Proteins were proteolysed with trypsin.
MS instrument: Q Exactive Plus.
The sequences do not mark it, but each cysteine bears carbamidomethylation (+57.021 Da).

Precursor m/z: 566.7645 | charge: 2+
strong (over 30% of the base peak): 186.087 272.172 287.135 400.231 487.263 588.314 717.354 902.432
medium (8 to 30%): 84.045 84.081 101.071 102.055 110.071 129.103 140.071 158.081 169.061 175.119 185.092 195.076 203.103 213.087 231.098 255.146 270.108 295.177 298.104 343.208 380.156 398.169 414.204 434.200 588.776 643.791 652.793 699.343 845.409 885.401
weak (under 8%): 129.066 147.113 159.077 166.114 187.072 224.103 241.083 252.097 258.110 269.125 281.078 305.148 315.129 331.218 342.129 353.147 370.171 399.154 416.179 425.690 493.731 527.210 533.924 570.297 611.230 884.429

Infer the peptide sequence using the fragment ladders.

In neutral form, the 2+ precursor at m/z 566.7645 has a mass of 1131.514 Da.

The y-ion series, read from the C-terminus, with a start of 19.018 (water plus a proton):
y1 175.119: +156.101 = R
y2 272.172: +97.053 = P
y3 343.208: +71.036 = A
y4 400.231: +57.023 = G
y5 487.263: +87.032 = S
y6 588.314: +101.051 = T
y7 717.354: +129.040 = E
y8 845.409: +128.055 = Q
y9 902.432: +57.023 = G
The whole peptide (MH+) lies 230.09 above the last y ion, matching maybe E + T, or M + V; order not shown

With a proton (1.007) as the starting point, the b ladder from the N-terminus reads:
b2 231.098: +230.091 = maybe E + T, or M + V; order not shown
b4 416.179: +185.081 = maybe A + N, or G + Q; order not shown

Sequence with mass gaps: [230.091]GQETSGAPR.

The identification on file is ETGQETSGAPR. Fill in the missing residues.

230.091: ET, 230.090 by calculation
The whole peptide comes to 1131.516 Da, against 1131.514 measured.

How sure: 99%
Peak labels: 84.045 is imm. E-H2O | 101.071 is imm. Q | 102.055 is a1 | 129.066 is internal GA | 159.077 is internal TG | 175.119 is y1 | 186.087 is internal GQ | 203.103 is a2 | 213.087 is b2-H2O | 231.098 is b2 | 255.146 is y2-NH3 | 258.110 is internal QE | 269.125 is internal TGQ-H2O | 270.108 is b3-H2O | 272.172 is y2 | 287.135 is internal TGQ | 315.129 is internal GQE | 343.208 is y3 | 398.169 is b4-H2O | 399.154 is b4-NH3 | 400.231 is y4 | 414.204 is y8-H2O++ | 416.179 is b4 | 487.263 is y5 | 493.731 is y10-NH3++ | 527.210 is b5-H2O | 570.297 is y6-H2O | 588.314 is y6 | 699.343 is y7-H2O | 717.354 is y7 | 845.409 is y8 | 884.429 is y9-H2O | 885.401 is y9-NH3 | 902.432 is y9